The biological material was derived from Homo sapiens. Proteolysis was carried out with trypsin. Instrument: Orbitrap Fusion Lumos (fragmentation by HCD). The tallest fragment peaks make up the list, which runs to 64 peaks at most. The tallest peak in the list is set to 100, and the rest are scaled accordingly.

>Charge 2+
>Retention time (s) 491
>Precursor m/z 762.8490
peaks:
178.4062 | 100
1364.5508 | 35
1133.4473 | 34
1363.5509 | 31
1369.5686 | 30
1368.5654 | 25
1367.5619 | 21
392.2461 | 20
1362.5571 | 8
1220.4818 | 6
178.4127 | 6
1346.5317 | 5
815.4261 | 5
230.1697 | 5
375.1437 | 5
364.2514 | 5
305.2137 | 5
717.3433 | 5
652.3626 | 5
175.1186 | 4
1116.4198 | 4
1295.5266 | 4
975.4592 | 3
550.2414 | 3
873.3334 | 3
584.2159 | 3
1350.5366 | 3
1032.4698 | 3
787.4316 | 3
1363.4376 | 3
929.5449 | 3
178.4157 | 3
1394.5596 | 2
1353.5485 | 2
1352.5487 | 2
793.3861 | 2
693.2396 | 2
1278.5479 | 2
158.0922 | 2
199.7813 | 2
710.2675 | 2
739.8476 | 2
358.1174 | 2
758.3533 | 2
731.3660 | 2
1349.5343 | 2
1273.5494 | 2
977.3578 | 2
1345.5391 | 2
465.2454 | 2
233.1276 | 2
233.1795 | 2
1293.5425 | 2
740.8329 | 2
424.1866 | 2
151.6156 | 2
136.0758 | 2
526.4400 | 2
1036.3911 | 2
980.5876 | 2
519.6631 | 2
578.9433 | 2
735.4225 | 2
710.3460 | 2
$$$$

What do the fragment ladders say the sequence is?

The precursor, m/z 762.8490 with charge state 2+, has neutral mass 1523.683 Da.

y-ion ladder, read starting at the C-terminus, from H2O plus a proton (19.018):
y1 175.1186: +156.1008 = R
y? 550.2414: +375.1228 = a stretch of undetermined residues
y? 710.2675: +160.0261 = C(+57.02)
y? 873.3334: +163.0659 = Y
y? 1036.3911: +163.0577 = Y
y? 1133.4473: +97.0562 = P
Between the last y ion and the whole peptide (MH+): 391.24 = S with the terminal +304.21

b-ion series, N-terminus onward, starting at 1.007 (a proton):
b1 392.2461: +391.2388 = S with the terminal +304.21
b3 652.3626: +260.1165 = a gap that fits L/I + M(+15.99), or P + Y (order open)
b4 815.4261: +163.0635 = Y
b5 975.4592: +160.0331 = C(+57.02)
b6 1032.4698: +57.0106 = G
b8 1293.5425: +261.0727 = a gap that fits C(+57.02) + T, or M(+15.99) + N (order open)
Interval from the last b ion to the full peptide (MH+ less H2O): 213.14 = a gap that fits G + R (order open)

Between the cleavages of b 1293.5425 and y 175.1186, by the precursor mass: 57.04 = G

Together the steps give [TMTpro]-SPYYC[Carbamidomethyl]G<261.0727>GR, with each open stretch written as its mass.

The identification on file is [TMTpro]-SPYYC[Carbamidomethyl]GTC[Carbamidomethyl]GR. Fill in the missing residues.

- TC[Carbamidomethyl]: calculated 261.078, observed 261.0727
Calculated mass 1523.682 Da; observed 1523.683 Da.

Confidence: near certain, 99%
Assigned peaks: 136.0758 (imm. Y) | 158.0922 (y1-NH3) | 175.1186 (y1) | 305.2137 (whole tag) | 364.2514 (a1) | 375.1437 (y3-NH3) | 392.2461 (b1) | 424.1866 (PYY internal) | 550.2414 (y5) | 584.2159 (PYYC[Carbamidomethyl] internal) | 652.3626 (b3) | 693.2396 (y6-NH3) | 710.2675 (y6) | 787.4316 (a4) | 815.4261 (b4) | 873.3334 (y7) | 975.4592 (b5) | 1032.4698 (b6) | 1036.3911 (y8) | 1116.4198 (y9-NH3) | 1133.4473 (y9) | 1293.5425 (b8)